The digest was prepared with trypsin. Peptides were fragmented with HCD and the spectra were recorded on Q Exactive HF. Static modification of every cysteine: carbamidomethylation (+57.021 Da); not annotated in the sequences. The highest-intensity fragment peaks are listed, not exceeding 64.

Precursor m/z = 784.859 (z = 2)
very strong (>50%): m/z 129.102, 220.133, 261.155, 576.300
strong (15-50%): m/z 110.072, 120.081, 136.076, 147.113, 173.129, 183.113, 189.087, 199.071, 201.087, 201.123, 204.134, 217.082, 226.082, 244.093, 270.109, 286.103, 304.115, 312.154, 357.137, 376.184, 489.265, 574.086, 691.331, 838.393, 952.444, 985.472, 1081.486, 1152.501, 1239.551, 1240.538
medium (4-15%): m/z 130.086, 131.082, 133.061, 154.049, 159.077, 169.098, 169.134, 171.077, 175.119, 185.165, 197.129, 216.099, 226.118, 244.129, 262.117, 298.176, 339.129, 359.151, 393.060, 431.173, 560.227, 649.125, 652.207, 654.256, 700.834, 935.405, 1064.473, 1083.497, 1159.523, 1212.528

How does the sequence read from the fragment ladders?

The precursor ion (m/z 784.859, charge 2+) has a neutral mass of 1567.703 Da.

The y ions, taken from the C-terminus, build up from water plus a proton (19.018):
y1 147.113: +128.095 = K
y2 261.155: +114.042 = N
y3 376.184: +115.029 = D
y4 489.265: +113.081 = L/I
y5 576.300: +87.035 = S
y6 691.331: +115.031 = D
y7 838.393: +147.062 = F
y8 952.444: +114.051 = N
y9 1081.486: +129.042 = E
y11 1239.551: +158.065 = tentatively A + S, or G + T, order unknown
From the last y ion to the whole peptide (MH+): 329.16 = residues not identified by this step

Combined: [329.16][158.065]ENFDSLDNK. These steps give only the mass of each gap. L is written for L/I.

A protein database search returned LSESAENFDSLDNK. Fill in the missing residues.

- LSE: calculated 329.159, observed 329.16
- SA: calculated 158.069, observed 158.065
Whole peptide: calculated 1567.700 Da, measured 1567.703.

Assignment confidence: 99%
Fragment ions: y1+ 147.113, y2+ 261.155, y3+ 376.184, y4+ 489.265, y5+ 576.300, y6+ 691.331, y7+ 838.393, y8+ 952.444, y9+ 1081.486, y10+ 1152.501, y11+ 1239.551, b2+ 201.123, y1-H2O+ 129.102, y1-NH3+ 130.086, y2-NH3+ 244.129, y3-NH3+ 359.151, y8-NH3+ 935.405, b2-H2O+ 183.113, b3-H2O+ 312.154, a2+ 173.129, SA-CO internal 131.082, SA internal 159.077, SE-CO internal 189.087, SE-H2O internal 199.071, AE internal 201.087, EN-CO internal 216.099, SE internal 217.082, EN-H2O internal 226.082, EN internal 244.093, NF internal 262.117, SES-H2O internal 286.103, SES internal 304.115, imm(F) 120.081